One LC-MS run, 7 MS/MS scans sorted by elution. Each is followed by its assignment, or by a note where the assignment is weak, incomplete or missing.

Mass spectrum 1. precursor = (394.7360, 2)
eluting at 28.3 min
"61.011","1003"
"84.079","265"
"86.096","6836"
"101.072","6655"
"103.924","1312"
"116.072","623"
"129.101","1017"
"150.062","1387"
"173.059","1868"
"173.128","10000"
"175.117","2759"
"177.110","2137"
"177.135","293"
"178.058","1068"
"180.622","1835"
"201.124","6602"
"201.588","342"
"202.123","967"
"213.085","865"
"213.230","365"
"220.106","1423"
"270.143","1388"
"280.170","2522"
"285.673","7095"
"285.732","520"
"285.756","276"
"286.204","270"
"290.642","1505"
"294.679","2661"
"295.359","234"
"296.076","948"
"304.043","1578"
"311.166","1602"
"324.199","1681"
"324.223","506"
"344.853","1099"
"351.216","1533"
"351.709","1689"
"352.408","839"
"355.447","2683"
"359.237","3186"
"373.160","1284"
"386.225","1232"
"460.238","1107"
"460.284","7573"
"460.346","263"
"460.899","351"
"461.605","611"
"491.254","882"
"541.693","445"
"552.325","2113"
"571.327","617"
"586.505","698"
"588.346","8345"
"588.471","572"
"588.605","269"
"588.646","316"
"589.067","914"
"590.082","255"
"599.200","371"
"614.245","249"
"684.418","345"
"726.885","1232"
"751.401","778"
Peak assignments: y1 +R at 175.117, y3 +AL at 359.237, y4 +T at 460.284, y5 +Q at 588.346, y5 2+ at 294.679, y6 2+ +L at 351.216, b2 +SL at 201.124, y5-H2O 2+ at 285.673, b3-H2O at 311.166, a2 at 173.128, imm L/I at 86.096
Top candidate: SLQTALR
How sure: high, 90%

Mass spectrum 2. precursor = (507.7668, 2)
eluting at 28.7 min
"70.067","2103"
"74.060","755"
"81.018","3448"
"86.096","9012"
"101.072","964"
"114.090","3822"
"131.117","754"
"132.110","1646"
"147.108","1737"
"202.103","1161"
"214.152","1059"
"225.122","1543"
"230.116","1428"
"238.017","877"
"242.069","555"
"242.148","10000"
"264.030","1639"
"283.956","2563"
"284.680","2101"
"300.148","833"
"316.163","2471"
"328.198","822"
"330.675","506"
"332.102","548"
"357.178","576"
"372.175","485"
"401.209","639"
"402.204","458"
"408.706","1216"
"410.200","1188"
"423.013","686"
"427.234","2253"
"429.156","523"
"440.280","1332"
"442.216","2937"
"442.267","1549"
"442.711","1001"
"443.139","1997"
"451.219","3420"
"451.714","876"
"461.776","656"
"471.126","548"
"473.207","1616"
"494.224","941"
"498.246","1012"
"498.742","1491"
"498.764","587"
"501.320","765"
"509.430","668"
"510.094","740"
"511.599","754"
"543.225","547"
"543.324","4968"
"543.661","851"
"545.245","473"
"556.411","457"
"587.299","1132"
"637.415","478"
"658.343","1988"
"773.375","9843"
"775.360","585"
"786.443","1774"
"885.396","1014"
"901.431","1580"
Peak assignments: y4 at 442.267, y5 +T at 543.324, y6 +D at 658.343, y7 +D at 773.375, y8 +Q at 901.431, y8 2+ at 451.219, b2 +IQ at 242.148, b3 +D at 357.178, y3-NH3 at 328.198, y8-H2O 2+ at 442.216, y8-NH3 2+ at 442.711, b2-NH3 at 225.122, a2 at 214.152, prec-H2O 2+ at 498.764, int(DDTP) at 429.156, imm P at 70.067, imm T at 74.060, imm L/I at 86.096
Top candidate: IQDDTPLGR
How sure: very high, 99%

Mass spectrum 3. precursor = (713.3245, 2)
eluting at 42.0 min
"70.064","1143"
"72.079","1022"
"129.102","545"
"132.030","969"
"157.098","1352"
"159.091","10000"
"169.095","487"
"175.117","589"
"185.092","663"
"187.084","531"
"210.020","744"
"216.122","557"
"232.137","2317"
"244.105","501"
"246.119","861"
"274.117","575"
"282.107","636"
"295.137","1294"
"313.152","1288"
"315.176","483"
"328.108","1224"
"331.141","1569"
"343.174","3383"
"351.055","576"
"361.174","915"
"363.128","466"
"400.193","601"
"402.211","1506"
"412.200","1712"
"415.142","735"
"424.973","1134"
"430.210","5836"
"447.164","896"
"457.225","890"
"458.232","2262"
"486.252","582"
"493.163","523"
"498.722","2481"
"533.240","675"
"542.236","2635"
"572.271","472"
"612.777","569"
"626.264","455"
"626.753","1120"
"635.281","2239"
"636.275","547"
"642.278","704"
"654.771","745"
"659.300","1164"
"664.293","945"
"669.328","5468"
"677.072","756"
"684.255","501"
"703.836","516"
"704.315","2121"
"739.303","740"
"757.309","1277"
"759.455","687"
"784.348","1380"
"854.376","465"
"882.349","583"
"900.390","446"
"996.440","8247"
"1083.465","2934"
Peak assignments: y1 +R at 175.117, y2 +G at 232.137, y4 +PE at 458.232, y5 +N at 572.271, y6 +P at 669.328, y7 +D at 784.348, y9 +PD at 996.440, y9 2+ at 498.722, y10 +S at 1083.465, y10 2+ at 542.236, y11 2+ +W at 635.281, b2 +VG at 157.098, b3 +W at 343.174, b4 +S at 430.210, b6 +PD at 642.278, b7 +D at 757.309, b8 +P at 854.376, y8-NH3 at 882.349, y10-H2O 2+ at 533.240, y11-H2O 2+ at 626.264, y11-NH3 2+ at 626.753, y12-H2O 2+ at 654.771, b4-H2O at 412.200, b7-H2O at 739.303, a2 at 129.102, a3 at 315.176, a4 at 402.211, prec-H2O 2+ at 704.315, int(SP) at 185.092, int(GW) at 244.105, int(WS) at 274.117, int(GWS) at 331.141, int(SPDD) at 415.142, imm P at 70.064, imm V at 72.079, imm W at 159.091
Top candidate: VGWSPDDPNPEGR
How sure: very high, 99%

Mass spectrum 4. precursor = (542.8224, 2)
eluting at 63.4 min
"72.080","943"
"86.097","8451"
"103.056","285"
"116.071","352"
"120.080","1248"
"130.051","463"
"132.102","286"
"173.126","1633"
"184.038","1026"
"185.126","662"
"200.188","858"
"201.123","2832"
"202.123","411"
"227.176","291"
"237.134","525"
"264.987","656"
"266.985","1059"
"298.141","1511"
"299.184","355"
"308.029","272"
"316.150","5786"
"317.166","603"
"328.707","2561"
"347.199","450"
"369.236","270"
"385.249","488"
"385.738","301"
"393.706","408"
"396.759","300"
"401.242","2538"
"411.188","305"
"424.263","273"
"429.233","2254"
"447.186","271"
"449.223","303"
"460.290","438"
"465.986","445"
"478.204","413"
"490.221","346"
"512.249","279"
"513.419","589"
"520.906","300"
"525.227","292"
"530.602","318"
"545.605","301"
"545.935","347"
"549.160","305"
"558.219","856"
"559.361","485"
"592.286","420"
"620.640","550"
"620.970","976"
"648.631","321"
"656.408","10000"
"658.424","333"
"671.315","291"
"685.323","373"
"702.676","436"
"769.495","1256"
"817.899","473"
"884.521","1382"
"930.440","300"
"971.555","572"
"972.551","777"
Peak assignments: y3 +TAR at 347.199, y4 +L at 460.290, y5 +V at 559.361, y6 +P at 656.408, y6 2+ at 328.707, y7 +L at 769.495, y7 2+ at 385.249, y8 +D at 884.521, y9 +S at 971.555, b2 +LS at 201.123, b3 +D at 316.150, b4 +L at 429.233, b3-H2O at 298.141, a2 at 173.126, a4 at 401.242, imm V at 72.080, imm L/I at 86.097
Top candidate: LSDLPVLTAR
How sure: very high, 99%

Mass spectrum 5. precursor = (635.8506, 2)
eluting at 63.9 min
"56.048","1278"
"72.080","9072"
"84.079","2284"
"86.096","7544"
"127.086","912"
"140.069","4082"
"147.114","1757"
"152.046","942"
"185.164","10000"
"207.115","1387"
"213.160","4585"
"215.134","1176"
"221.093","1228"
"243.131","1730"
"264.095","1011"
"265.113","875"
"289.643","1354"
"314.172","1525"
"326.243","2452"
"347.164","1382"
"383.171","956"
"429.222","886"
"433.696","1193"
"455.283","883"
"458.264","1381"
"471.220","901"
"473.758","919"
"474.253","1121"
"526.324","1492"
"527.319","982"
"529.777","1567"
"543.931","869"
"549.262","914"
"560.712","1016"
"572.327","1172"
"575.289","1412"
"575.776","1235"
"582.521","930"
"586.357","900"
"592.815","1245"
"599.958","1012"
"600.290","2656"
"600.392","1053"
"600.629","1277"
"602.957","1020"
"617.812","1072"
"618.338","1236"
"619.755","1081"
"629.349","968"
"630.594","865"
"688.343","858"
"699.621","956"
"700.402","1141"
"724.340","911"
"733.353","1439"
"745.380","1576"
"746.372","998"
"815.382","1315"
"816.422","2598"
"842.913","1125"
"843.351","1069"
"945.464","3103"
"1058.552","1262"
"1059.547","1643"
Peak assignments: y3 +DGR at 347.164, y7 at 745.380, y8 +A at 816.422, y9 +E at 945.464, y10 +L at 1058.552, y10 2+ at 529.777, b2 +VI at 213.160, b3 +L at 326.243, b4 +E at 455.283, b5 +A at 526.324, a2 at 185.164, int(LE) at 243.131, int(LEA) at 314.172, imm V at 72.080, imm L/I at 86.096, y10 M+1 at 1059.547
Top candidate: VILEAGEVLDGR
How sure: high, 90%

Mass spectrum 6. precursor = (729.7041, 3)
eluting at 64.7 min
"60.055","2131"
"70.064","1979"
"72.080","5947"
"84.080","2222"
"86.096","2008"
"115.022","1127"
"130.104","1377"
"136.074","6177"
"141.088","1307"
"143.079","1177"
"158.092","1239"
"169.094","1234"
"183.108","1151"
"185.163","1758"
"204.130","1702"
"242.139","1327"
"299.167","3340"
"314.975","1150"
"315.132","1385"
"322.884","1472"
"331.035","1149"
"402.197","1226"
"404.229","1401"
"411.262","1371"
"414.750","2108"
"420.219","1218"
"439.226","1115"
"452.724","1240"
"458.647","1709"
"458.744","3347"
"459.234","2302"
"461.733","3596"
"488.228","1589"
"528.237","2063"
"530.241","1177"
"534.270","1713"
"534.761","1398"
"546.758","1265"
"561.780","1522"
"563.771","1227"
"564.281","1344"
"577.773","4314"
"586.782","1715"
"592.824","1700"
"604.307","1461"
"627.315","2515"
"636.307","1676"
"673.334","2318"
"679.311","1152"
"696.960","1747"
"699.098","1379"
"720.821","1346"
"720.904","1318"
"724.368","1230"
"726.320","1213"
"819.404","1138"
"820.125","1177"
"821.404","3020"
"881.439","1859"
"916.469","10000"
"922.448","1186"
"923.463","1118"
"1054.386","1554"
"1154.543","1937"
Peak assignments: y8 at 916.469, y8 2+ at 458.744, b8 at 821.404, b9 +T at 922.448, b9 2+ at 461.733, b11 2+ +YS at 586.782, b12 2+ +V at 636.307, y1-NH3 at 158.092, b9-H2O 2+ at 452.724, b10-H2O 2+ at 534.270, b11-H2O at 1154.543, b11-H2O 2+ at 577.773, b12-H2O 2+ at 627.315, imm P at 70.064, imm V at 72.080, imm L/I at 86.096, imm Y at 136.074
Top candidate: VHGVALDETYSVPDTVTVER
How sure: low, 60%

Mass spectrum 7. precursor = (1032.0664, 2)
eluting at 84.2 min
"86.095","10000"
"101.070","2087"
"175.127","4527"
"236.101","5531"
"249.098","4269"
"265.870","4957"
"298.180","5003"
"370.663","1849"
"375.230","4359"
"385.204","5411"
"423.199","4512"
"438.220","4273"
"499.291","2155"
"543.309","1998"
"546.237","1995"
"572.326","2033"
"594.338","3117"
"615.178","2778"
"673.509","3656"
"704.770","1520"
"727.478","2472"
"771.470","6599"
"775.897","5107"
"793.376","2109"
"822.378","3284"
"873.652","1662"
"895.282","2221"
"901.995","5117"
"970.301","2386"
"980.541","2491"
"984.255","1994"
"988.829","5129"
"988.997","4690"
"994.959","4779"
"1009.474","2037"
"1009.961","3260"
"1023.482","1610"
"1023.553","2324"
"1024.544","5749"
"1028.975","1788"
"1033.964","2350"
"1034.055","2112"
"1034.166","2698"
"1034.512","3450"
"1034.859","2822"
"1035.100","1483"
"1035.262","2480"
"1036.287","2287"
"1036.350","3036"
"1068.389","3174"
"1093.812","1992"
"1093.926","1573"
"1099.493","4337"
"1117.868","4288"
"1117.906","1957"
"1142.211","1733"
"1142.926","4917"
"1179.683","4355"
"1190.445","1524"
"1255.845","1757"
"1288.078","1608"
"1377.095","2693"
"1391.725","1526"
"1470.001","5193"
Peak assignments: y3 +LSR at 375.230, y7 at 771.470, y11 at 1179.683, b13 at 1391.725, prec-NH3 2+ at 1023.553, imm L/I at 86.095, imm Q at 101.070
Top candidate: DLNSQGLRPPVDVLPSLSR
How sure: low, 60%

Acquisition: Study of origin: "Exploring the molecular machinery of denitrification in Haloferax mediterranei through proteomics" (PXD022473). Origin (species): Haloferax mediterranei ATCC 33500. Membrane pellet solubilised with Triton X-100, enriched by DEAE-Sepharose then Q-Sepharose; TCA precipitation, reduction, alkylation, trypsin in-solution digestion, C18 desalting; Agilent 1290 LC with AdvanceBio peptide mapping column, 6550 QTOF, positive ESI, Auto MS/MS top 20. Sample details: strain: R-4 (ATCC 33500); material: membrane fraction (detergent micelles); genotype: wild type; treatment: anaerobic with 50 mM nitrate (denitrifying); time: 6 days anaerobic incubation; medium: 20% salt water with 0.5% yeast extract; extract: Triton X-100 solubilised membrane proteins; method: reversed-phase peptide LC, positive ESI QTOF, Auto MS/MS. The protease used was trypsin. Fragmentation | CID.